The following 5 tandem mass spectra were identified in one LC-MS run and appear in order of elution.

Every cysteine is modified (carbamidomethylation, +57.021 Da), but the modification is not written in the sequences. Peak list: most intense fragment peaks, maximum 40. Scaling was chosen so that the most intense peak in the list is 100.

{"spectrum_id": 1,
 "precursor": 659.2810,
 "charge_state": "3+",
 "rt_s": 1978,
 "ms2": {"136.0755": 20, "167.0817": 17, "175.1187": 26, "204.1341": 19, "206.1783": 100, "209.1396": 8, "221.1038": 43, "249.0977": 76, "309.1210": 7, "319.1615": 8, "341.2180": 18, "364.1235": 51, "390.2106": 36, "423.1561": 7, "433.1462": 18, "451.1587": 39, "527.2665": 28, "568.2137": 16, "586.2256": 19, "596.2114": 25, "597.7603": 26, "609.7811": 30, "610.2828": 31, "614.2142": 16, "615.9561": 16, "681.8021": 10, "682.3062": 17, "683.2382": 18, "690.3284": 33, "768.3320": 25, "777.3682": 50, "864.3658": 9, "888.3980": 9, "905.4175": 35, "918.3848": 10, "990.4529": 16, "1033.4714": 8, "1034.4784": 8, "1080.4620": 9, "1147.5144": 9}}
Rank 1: (pyro)-QHDSYSQNQQSYHSQR [almost certain, 99%]
Precursor error: +0.3 ppm
Matched intensity: 61%
Identified fragments: 136.0755 [immonium Y], 175.1187 [y1], 221.1038 [a2], 249.0977 [b2], 364.1235 [b3], 390.2106 [y3], 433.1462 [b4-H2O], 451.1587 [b4], 527.2665 [y4], 586.2256 [a5], 596.2114 [b5-H2O], 614.2142 [b5], 681.8021 [y11(2+)], 683.2382 [b6-H2O], 690.3284 [y5], 777.3682 [y6], 864.3658 [y14(2+)], 888.3980 [y7-NH3], 905.4175 [y7], 1033.4714 [y8], 1034.4784 [y8 iso1], 1147.5144 [y9]

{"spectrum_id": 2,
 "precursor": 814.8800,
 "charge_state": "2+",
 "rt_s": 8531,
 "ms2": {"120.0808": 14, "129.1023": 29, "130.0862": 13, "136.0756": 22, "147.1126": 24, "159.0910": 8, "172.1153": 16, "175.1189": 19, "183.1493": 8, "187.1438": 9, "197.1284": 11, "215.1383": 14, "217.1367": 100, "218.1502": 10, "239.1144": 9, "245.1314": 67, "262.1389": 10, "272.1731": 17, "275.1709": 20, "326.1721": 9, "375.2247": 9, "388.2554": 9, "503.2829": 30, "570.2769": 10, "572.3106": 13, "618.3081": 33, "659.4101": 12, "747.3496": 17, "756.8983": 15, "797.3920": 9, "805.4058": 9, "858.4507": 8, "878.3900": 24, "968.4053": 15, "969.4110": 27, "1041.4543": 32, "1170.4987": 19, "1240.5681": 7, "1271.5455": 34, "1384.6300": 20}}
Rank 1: MIITEYMEN(deam)GALDK [almost certain, 99%]
Precursor error: -1.2 ppm
Matched intensity: 66%
Identified fragments: 129.1023 [y1-H2O], 130.0862 [y1-NH3], 136.0756 [immonium Y], 147.1126 [y1], 187.1438 [internal IT-CO], 197.1284 [internal IT-H2O], 215.1383 [internal IT], 217.1367 [a2], 245.1314 [b2], 262.1389 [y2], 375.2247 [y3], 503.2829 [y5], 618.3081 [y6], 747.3496 [y7], 878.3900 [y8], 1041.4543 [y9], 1170.4987 [y10], 1271.5455 [y11], 1384.6300 [y12]

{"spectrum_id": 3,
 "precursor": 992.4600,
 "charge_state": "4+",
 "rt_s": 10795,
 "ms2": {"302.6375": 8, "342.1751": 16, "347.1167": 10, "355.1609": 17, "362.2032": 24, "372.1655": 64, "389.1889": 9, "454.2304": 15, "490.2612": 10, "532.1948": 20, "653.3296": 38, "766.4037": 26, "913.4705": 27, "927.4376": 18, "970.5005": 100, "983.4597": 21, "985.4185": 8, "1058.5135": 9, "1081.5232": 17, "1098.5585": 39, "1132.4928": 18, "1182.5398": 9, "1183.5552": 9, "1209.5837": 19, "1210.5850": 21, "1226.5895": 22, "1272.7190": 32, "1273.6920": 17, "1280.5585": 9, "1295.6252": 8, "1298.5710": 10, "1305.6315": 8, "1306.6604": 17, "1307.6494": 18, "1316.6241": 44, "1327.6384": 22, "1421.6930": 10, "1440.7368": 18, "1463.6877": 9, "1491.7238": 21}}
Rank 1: NAWCPADAVYLDSEEERQEYVLTQQGFIYQGSAK at M+1 [highly likely, 85%]
Matched intensity: 62%
Identified fragments: 347.1167 [internal WC], 355.1609 [internal PADA], 362.2032 [y4], 372.1655 [b3], 454.2304 [internal PADAV], 490.2612 [y5], 532.1948 [b4], 653.3296 [y6], 766.4037 [y7], 913.4705 [y8], 970.5005 [y9], 985.4185 [b9], 1081.5232 [y10-NH3], 1098.5585 [y10], 1132.4928 [b19(2+)], 1209.5837 [y11-NH3], 1210.5850 [y11-NH3 iso1], 1295.6252 [y22(2+)], 1327.6384 [y12], 1440.7368 [y13]

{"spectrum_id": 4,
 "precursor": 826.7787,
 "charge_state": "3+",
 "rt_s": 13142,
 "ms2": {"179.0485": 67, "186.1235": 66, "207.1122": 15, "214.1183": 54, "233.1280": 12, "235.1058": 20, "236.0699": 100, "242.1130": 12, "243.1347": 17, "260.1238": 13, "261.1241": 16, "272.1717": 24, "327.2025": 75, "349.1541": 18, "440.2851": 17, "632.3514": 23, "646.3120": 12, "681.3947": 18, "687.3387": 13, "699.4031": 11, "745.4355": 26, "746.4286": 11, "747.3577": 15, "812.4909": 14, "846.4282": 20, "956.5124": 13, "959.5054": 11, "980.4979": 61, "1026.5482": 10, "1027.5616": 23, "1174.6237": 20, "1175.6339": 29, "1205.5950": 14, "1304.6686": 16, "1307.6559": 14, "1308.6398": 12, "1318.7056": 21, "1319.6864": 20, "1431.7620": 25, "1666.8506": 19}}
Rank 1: NVLITSALPYVNNVPHLGNIIGC [highly likely, 90%]
Precursor error: +1.7 ppm
Matched intensity: 61%
Identified fragments: 179.0485 [y1], 186.1235 [a2], 214.1183 [b2], 233.1280 [internal PY-CO], 236.0699 [y2], 242.1130 [internal TSA-H2O], 260.1238 [internal TSA], 261.1241 [internal PY], 327.2025 [b3], 349.1541 [y3], 440.2851 [b4], 632.3514 [internal PHLGNI], 681.3947 [b7-H2O], 699.4031 [b7], 812.4909 [b8], 980.4979 [y9], 1307.6559 [y12], 1666.8506 [y15]

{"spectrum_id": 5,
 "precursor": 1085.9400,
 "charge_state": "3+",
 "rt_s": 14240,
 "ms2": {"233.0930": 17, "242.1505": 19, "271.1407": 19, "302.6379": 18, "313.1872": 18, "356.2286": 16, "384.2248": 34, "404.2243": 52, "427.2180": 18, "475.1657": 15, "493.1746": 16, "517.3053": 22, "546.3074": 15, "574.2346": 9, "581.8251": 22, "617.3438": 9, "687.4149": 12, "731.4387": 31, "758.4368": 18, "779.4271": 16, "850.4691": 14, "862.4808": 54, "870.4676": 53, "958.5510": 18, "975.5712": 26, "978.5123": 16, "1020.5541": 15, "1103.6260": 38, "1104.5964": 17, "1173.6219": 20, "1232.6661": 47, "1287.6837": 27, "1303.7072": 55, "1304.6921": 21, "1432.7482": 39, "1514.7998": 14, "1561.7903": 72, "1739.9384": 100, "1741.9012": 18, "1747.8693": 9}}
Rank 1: AALGAPTLDPALAALGLPGANLNSQSLAADQLLK [highly likely, 90%]
Precursor error: +3.3 ppm
Matched intensity: 34%
Identified fragments: 242.1505 [internal ALG], 313.1872 [b4], 356.2286 [a5], 384.2248 [b5], 427.2180 [internal PTLD], 687.4149 [y6], 758.4368 [y7], 870.4676 [y17(2+)], 958.5510 [y9], 978.5123 [b11], 1287.6837 [y12], 1514.7998 [y14], 1739.9384 [y17]
Likely also present: EMYSVEEAEQLMTLISAAR (2+, m/z 1086.02): 404.2243 [y4], 517.3053 [y5], 731.4387 [y7], 862.4808 [y8], 1103.6260 [y10], 1232.6661 [y11], 1303.7072 [y12], 1432.7482 [y13], 1561.7903 [y14]

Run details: The sample is from Homo sapiens. The sample: strain: OVISE; material: cultured cells; genotype: ARID1A mutant with tet-inducible wild-type ARID1A; treatment: vehicle (DMSO); time: 96 h; medium: RPMI 1640 with 10% fetal calf serum. Which fragmentation method? HCD.